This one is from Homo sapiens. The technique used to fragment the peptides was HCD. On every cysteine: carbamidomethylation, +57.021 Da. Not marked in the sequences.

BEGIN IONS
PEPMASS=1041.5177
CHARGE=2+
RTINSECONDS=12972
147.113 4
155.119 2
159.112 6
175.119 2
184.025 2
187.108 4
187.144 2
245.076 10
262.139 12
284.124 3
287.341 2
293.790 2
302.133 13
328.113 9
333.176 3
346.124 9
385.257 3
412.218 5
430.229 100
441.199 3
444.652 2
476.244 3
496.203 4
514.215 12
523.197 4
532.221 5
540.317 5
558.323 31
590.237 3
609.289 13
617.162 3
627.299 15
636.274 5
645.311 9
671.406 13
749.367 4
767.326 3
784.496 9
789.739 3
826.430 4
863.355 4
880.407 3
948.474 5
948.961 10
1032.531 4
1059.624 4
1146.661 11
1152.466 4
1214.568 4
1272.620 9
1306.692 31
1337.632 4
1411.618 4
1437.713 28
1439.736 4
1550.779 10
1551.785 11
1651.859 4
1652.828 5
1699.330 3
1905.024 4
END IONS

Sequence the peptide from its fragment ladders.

The neutral mass of the precursor (m/z 1041.5177, 2+) is 2081.021 Da.

Series: y; read from: C-terminus; start: water plus a proton (19.018):
y1 147.113: +128.095 = K
y2 262.139: +115.026 = D
y3 333.176: +71.037 = A
y4 430.229: +97.053 = P
y5 558.323: +128.094 = K
y6 671.406: +113.083 = L/I
y7 784.496: +113.090 = L/I
y9 1059.624: +275.128 = a gap that could be F + Q, or K + M(+15.99)
y10 1146.661: +87.037 = S
y11 1306.692: +160.031 = C(+57.02)
y12 1437.713: +131.021 = M
y13 1550.779: +113.066 = L/I
Delta (MH+ - last y): 531.25 = a stretch that the mass alone does not identify

b ions read from the N-terminal end; the starting point is a proton (1.007):
b2 187.108: +186.101 = a gap that could be S + V
b3 302.133: +115.025 = D
b5 532.221: +230.088 = a gap that could be E + T
b6 645.311: +113.090 = L/I
b 1411.618: +766.307 = a stretch that the mass alone does not identify

What the steps support is <186.101>D<230.088>LMCS<275.128>LLKPADK; they leave the rest open. Each L may be isoleucine.

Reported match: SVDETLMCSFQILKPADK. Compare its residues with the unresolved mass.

SV accounts for the 186.101 gap (calc. 186.100).
ET accounts for the 230.088 gap (calc. 230.090).
FQ accounts for the 275.128 gap (calc. 275.127).
Calculated mass 2081.017 Da; observed 2081.021 Da.

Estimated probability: 99%
Interpreted peaks: y4 (430.229) | y5 (558.323) | y11 (1306.692) | y12 (1437.713) | b6-H2O (627.299) | y6 (671.406) | b3 (302.133) | b5-H2O (514.215) | y2 (262.139) | y10 (1146.661) | y13 13C (1551.785) | y13 (1550.779) | int. DE (245.076) | int. DET-H2O (328.113) | y7 (784.496) | int. DET (346.124) | b6 (645.311) | a2 (159.112) | y4-H2O (412.218) | y16^2 (948.474) | y5-H2O (540.317) | b5 (532.221) | b14 (1652.828) | y14 (1651.859) | b2 (187.108) | y14^2 (826.430) | y9 (1059.624) | precursor-H2O^2 (1032.531) | b12 (1411.618) | b10-H2O (1152.466) | int. CSFQ (523.197) | y1 (147.113) | y3 (333.176) | b3-H2O (284.124)